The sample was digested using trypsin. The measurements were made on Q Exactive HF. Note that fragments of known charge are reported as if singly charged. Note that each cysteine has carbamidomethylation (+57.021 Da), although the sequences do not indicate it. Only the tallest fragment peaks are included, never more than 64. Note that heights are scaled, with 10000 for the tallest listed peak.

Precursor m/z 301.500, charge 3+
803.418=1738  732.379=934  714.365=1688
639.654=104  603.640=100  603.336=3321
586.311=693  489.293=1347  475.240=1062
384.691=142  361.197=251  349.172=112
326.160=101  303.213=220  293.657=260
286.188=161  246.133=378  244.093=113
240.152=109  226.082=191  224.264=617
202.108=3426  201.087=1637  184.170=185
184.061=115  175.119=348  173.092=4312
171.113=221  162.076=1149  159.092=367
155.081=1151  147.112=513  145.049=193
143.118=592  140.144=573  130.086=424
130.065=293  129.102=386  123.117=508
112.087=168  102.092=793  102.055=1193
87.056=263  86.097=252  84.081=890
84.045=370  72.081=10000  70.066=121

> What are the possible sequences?
1. VAENWRK | 99%

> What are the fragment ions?
72.081 [imm. V], 84.045 [imm. E-H2O], 84.081 [imm. K-NH3], 87.056 [imm. N], 102.055 [imm. E], 112.087 [imm. R-NH3], 129.102 [y1-H2O], 130.086 [y1-NH3], 143.118 [a2], 147.112 [y1], 159.092 [imm. W], 171.113 [b2], 173.092 [internal AE-CO], 201.087 [internal AE], 226.082 [internal EN-H2O], 244.093 [internal EN], 286.188 [y2-NH3], 293.657 [y4-NH3(2+)], 303.213 [y2], 489.293 [y3], 586.311 [y4-NH3], 603.336 [y4], 714.365 [y5-H2O], 732.379 [y5], 803.418 [y6]